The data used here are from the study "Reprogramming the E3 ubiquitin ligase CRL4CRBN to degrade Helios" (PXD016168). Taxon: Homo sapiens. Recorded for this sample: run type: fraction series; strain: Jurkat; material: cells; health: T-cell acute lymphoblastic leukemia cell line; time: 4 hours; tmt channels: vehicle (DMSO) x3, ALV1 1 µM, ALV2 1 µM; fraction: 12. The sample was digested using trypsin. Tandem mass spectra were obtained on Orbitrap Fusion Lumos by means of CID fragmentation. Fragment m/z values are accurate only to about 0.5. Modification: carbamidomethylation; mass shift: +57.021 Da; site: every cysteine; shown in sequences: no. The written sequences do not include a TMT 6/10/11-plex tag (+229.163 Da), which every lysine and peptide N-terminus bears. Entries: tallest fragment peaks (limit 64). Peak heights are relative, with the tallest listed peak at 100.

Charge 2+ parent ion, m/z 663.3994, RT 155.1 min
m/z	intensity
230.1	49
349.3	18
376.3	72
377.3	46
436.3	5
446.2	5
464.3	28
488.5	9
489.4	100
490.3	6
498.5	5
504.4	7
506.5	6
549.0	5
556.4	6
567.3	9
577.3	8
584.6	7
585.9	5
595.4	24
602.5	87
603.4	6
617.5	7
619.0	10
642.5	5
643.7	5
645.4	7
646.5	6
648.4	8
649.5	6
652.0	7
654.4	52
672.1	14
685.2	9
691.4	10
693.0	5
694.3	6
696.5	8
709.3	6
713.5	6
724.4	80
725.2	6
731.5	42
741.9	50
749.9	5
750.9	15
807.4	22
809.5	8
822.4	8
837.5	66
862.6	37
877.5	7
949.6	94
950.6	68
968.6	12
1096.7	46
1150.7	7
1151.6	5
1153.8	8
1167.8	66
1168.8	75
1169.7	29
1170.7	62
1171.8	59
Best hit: FSMEILK
Certainty: 90%
Also possible: FSMELLK (prob. 10%)
Mass alone cannot separate the I and L versions.
Modifications: only the fixed ones; Chemical formula: C56[13C]8H106N10[15N]2O15S; Theoretical neutral mass: 1324.7830 Da; Precursor error: +0.9 ppm; Cleavages seen: 6 of 6; Measured neutral mass: 1324.784 Da
Assigned peaks for the first candidate: y1 = 376.3 | y2 = 489.4 | y3 = 602.5 | y4 = 731.5 | y5 = 862.6 | y6 = 949.6 | b2 = 464.3 | b3 = 595.4 | b4 = 724.4 | b5 = 837.5 | y4-H2O = 713.5 | b2-H2O = 446.2 | b3-H2O = 577.3 | a1 = 349.3 | a2 = 436.3 | a3 = 567.3 | a4 = 696.5 | a5 = 809.5 | precursor-H2O++ = 654.4 | y2 13C = 490.3 | y3 13C = 603.4